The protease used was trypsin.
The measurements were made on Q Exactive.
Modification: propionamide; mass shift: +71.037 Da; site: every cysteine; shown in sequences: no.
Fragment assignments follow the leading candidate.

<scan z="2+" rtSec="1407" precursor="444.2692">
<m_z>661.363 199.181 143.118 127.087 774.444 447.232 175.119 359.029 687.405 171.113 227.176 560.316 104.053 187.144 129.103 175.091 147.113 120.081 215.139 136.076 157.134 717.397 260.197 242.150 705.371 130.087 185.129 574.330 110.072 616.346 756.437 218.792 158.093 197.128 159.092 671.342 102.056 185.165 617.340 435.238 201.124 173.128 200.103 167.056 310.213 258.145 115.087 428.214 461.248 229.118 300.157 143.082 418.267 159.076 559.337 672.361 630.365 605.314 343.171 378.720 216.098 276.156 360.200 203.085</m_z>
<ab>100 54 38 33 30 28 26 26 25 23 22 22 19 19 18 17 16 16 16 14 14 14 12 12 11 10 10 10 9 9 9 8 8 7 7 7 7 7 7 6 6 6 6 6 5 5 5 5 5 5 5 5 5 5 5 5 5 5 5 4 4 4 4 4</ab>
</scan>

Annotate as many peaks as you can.
175.119 = y1, 360.200 = y3, 447.232 = y4, 560.316 = y5, 661.363 = y6, 774.444 = y7, 227.176 = b2, 158.093 = y1-17, 343.171 = y3-17, 756.437 = y7-18, 378.720 = y7-18^2, 310.213 = b3-18, 199.181 = a2

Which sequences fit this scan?
ILTLSQGR [99%]